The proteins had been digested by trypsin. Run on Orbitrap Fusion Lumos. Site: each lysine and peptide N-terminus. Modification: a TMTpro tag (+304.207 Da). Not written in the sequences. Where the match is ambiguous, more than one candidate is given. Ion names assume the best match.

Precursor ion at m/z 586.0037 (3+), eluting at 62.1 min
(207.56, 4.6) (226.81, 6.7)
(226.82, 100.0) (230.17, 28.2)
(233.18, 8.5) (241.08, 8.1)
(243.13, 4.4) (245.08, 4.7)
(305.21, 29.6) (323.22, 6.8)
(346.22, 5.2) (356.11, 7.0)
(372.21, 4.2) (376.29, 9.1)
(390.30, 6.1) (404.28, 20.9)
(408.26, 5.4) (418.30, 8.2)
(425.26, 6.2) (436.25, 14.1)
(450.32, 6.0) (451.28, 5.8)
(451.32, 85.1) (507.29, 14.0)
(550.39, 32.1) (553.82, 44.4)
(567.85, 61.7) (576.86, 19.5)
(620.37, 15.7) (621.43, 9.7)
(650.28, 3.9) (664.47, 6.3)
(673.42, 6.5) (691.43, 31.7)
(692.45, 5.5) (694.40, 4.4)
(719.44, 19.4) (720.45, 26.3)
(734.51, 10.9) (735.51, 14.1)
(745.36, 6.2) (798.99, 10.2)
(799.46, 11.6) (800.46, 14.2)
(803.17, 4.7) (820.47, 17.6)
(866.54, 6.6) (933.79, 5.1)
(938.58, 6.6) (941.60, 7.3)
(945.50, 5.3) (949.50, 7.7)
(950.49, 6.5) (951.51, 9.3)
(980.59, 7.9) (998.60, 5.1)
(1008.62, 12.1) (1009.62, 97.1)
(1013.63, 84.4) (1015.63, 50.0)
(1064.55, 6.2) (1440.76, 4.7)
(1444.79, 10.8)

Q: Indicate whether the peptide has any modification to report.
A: Modifications to report: none.

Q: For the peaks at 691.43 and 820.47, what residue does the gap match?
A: The match is glutamate (E): gap 129.04, residue mass 129.04.

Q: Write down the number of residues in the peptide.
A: The peptide has 11 residues.

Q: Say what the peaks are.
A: 451.32 (y1), 550.39 (y2), 621.43 (y3), 404.28 (b1), 691.43 (b4), 820.47 (b5), 1064.55 (b7), 673.42 (b4-H2O), 376.29 (a1), 305.21 (cleaved tag)

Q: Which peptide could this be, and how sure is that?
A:
* VSSLEEDAAVK (confident, 99%)

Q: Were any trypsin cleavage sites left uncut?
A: Zero missed sites.

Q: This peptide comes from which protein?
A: Cell wall surface anchor family protein (Bd3182, Q6MIH5), residues 884 to 894.

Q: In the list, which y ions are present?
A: y1, y2 and y3.